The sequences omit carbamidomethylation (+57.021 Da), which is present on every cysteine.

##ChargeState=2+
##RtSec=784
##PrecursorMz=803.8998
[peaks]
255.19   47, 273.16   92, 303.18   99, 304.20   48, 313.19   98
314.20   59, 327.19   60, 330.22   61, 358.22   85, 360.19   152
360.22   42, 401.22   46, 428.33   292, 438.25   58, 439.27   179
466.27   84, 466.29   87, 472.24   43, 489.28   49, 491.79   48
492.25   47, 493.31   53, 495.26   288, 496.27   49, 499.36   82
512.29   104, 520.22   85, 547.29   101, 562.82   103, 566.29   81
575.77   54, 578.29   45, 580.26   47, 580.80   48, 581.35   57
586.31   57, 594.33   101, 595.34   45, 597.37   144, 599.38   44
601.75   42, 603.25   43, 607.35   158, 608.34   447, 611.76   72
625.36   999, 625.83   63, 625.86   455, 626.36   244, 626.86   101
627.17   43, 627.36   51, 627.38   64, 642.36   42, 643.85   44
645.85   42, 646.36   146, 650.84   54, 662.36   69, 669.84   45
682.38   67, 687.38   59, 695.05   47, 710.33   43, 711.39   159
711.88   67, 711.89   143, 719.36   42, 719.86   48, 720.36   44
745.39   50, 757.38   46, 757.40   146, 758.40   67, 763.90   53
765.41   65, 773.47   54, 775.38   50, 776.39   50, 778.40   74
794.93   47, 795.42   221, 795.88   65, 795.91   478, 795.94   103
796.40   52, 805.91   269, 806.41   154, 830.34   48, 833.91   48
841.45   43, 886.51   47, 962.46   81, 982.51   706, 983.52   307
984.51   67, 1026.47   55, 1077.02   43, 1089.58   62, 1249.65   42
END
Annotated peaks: y2 (303.18); a4 (330.22); b4 (358.22); b5-NH3 (438.25); y3 (466.29); y7^2 (491.79); b6-NH3 (495.26); b6-NH3 M+1 (496.27); b6 (512.29); y4 (594.33); y4 M+1 (595.34); a7 (597.37); b7-H2O (607.35); b7-NH3 (608.34); b7 (625.36); y11^2 (682.38); y5 (757.40); y5 M+1 (758.40); y7 (982.51); y7 M+1 (983.52); y10 (1249.65)
Top hit: SVGNPGLPQYQYQR
Confidence in the match: 0.99
Explained intensity: 38%
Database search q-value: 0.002
Protein: Imitation switch two complex protein 1 (ITC1, P53125)
Residues: 154-167
Residues the ladder does not order: S1-G3, P5-G6, P8-Q9, Q13-R14

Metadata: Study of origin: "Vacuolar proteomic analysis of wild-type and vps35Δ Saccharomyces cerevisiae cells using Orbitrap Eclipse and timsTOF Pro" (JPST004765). The sample analysed here came from Saccharomyces cerevisiae. The sample: strain: BY4741; material: isolated vacuoles; genotype: vps35 deletion; time: stationary phase. Enzyme used for proteolysis: trypsin. Low-resolution MS/MS; allow 0.5 m/z on fragment masses.